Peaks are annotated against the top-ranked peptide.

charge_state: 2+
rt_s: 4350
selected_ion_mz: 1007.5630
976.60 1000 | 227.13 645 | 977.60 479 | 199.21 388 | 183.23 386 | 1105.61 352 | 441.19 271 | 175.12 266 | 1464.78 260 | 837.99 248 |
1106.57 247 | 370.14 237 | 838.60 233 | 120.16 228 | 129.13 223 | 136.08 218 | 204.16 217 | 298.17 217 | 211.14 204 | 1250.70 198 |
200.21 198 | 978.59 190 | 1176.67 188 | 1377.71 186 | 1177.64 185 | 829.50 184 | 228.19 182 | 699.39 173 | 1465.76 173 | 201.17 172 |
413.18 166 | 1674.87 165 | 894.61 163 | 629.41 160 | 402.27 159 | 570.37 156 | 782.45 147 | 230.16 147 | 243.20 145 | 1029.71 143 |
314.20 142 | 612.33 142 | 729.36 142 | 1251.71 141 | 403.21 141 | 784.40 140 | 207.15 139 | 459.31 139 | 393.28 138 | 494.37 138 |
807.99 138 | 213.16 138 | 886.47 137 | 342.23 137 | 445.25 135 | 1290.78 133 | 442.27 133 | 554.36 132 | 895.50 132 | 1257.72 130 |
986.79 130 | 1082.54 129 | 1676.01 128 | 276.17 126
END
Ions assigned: 175.12: y1 +R; 403.21: y3 +LD; 629.41: y5 +LI; 976.60: y8 +PYS; 1105.61: y9 +E; 1176.67: y10 +A; 1290.78: y11 +N; 1377.71: y12 +S; 1464.78: y13 +S; 1674.87: y15 +PL; 837.99: y15 2+; 894.61: y16 2+ +I; 227.13: b2 +LI; 838.60: b8; 612.33: y5-NH3; 699.39: y6-NH3; 199.21: a2; 136.08: immonium Y; 977.60: y8 iso1; 1106.57: y9 iso1; 1465.76: y13 iso1; 1676.01: y15 iso1
Matches:
1. LIIPLSSNAEPYSLILDR: 99%
Modified residues: none
Share of listed intensity explained: 46%
Backbone bonds with an ion: 11 of 17
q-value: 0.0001
From protein: Uncharacterized protein (A0A913YPZ3)
Taxon: Exaiptasia diaphana
Measured neutral mass: 2013.111 Da
Stretches of unproven order: P4-L5, P11-S13, L16-D17

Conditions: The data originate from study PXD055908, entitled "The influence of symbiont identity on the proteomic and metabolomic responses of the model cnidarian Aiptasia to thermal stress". The material is from Exaiptasia diaphana. Recorded for this sample: material: host tissue fraction (symbionts removed). The proteins were cleaved with trypsin. MS/MS on Orbitrap Fusion Lumos, fragmentation by HCD. Fragments were measured at unit resolution, so match them within 0.5 m/z.